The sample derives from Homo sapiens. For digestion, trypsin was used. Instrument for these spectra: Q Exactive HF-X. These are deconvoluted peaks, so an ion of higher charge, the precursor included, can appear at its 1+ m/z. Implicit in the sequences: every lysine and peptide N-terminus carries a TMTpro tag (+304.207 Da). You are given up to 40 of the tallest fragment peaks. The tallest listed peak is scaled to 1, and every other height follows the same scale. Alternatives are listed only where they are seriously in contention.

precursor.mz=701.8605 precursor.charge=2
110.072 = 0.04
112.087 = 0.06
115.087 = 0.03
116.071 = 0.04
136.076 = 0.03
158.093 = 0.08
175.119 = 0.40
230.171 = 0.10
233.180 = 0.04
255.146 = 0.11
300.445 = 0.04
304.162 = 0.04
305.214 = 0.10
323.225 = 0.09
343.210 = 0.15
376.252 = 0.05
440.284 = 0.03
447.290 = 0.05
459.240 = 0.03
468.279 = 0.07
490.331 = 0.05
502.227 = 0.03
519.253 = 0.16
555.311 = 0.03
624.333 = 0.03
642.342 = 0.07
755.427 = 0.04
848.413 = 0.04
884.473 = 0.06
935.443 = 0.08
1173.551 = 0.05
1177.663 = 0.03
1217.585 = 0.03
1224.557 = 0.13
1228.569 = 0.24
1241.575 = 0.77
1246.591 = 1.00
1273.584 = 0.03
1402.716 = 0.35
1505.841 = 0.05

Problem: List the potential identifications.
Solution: YSSLEQSER (very strong, 99%)

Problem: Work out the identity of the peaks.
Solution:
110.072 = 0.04 [n/a]
112.087 = 0.06 [Imm-R-NH3]
115.087 = 0.03 [n/a]
116.071 = 0.04 [n/a]
136.076 = 0.03 [Imm-Y]
158.093 = 0.08 [y1-NH3]
175.119 = 0.40 [y1]
230.171 = 0.10 [n/a]
233.180 = 0.04 [n/a]
255.146 = 0.11 [n/a]
300.445 = 0.04 [n/a]
304.162 = 0.04 [y2]
305.214 = 0.10 [tag ion]
323.225 = 0.09 [n/a]
343.210 = 0.15 [n/a]
376.252 = 0.05 [n/a]
440.284 = 0.03 [a1]
447.290 = 0.05 [n/a]
459.240 = 0.03 [n/a]
468.279 = 0.07 [b1]
490.331 = 0.05 [n/a]
502.227 = 0.03 [y4-NH3]
519.253 = 0.16 [y4]
555.311 = 0.03 [b2]
624.333 = 0.03 [b3-H2O]
642.342 = 0.07 [b3]
755.427 = 0.04 [b4]
848.413 = 0.04 [y7]
884.473 = 0.06 [b5]
935.443 = 0.08 [y8]
1173.551 = 0.05 [n/a]
1177.663 = 0.03 [n/a]
1217.585 = 0.03 [n/a]
1224.557 = 0.13 [n/a]
1228.569 = 0.24 [n/a]
1241.575 = 0.77 [n/a]
1246.591 = 1.00 [n/a]
1273.584 = 0.03 [n/a]
1402.716 = 0.35 [precursor]
1505.841 = 0.05 [n/a]